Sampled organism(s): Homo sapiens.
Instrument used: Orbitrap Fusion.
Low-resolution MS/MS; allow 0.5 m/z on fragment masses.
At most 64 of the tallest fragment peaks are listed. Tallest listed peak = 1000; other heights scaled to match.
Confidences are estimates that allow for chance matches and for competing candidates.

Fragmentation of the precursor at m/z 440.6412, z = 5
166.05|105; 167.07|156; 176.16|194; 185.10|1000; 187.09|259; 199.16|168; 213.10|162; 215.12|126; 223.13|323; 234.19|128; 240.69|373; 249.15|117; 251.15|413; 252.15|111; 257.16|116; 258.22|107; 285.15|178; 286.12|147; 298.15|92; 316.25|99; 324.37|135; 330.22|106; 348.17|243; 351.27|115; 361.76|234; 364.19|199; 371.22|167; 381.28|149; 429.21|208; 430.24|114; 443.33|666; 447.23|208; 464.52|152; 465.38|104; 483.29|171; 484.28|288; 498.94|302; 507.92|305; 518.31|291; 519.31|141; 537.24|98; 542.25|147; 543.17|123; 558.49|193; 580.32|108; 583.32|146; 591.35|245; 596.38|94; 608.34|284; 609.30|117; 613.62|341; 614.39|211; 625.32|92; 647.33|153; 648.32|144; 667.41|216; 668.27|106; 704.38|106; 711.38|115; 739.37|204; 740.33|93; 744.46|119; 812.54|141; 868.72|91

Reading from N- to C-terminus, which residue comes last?
Arginine (R).

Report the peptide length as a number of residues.
The peptide is 17 residues long.

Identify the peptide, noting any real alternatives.
VILHLK(+8.01)EDQTEYLEER(+10.01)R(+10.01)
Certainty: confident, 99%

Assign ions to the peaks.
185.10 y1; 213.10 b2; 240.69 y3++; 351.27 y2; 443.33 y6++; 507.92 y7++; 558.49 y8++ or b5-H2O; 591.35 y4-H2O; 704.38 y5-H2O; 739.37 b12++; 744.46 y11++; 812.54 y12++

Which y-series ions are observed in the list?
y1, y2, y3, y6, y7, y11 and y12.

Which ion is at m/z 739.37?
Ion b12++ is the peak at m/z 739.37: the first 12 residues (VILHLKEDQTEY), charge 2+.